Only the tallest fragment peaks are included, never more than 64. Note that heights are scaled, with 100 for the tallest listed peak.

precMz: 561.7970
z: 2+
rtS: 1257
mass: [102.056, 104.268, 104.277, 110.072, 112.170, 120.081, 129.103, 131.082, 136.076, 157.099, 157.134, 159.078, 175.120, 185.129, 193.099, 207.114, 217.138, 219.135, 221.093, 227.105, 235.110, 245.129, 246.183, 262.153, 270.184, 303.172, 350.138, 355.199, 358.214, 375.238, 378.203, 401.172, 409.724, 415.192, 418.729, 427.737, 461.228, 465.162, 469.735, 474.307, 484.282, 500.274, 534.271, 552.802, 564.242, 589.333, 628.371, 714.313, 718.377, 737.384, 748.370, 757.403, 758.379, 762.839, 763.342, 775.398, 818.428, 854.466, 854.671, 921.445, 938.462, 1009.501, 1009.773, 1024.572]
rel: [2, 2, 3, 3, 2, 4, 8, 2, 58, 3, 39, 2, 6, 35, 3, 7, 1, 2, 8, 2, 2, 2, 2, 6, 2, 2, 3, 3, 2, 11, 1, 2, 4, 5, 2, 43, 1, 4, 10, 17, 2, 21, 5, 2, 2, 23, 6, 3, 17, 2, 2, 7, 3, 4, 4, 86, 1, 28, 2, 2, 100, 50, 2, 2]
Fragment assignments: 175.120 [y1 +R] | 262.153 [y2 +S] | 375.238 [y3 +I] | 474.307 [y4 +V] | 589.333 [y5 +D] | 718.377 [y6 +E] | 775.398 [y7 +G] | 938.462 [y8 +Y] | 469.735 [y8^2+] | 1009.501 [y9 +A] | 185.129 [b2 +IA] | 245.129 [y2-NH3] | 358.214 [y3-NH3] | 758.379 [y7-NH3] | 921.445 [y8-NH3] | 157.134 [a2] | 193.099 [internal YG-CO] | 207.114 [internal AY-CO] | 221.093 [internal YG] | 235.110 [internal AY] | 350.138 [internal YGE] | 401.172 [internal GEDV] | 465.162 [internal YGED] | 102.056 [immonium E] | 136.076 [immonium Y]
Best hit: IAYGEDVISR
Est. probability: 99%
PTMs: none | Molecular formula: C49H79N13O17 | Explained intensity: 72% | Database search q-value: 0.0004 | Observed mass: 1121.579 Da

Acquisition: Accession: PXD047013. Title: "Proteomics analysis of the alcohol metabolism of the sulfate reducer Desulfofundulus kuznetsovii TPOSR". The sample comes from Desulfofundulus sp. TPOSR. Protease: trypsin. MS/MS on Orbitrap Exploris 480, fragmentation by HCD.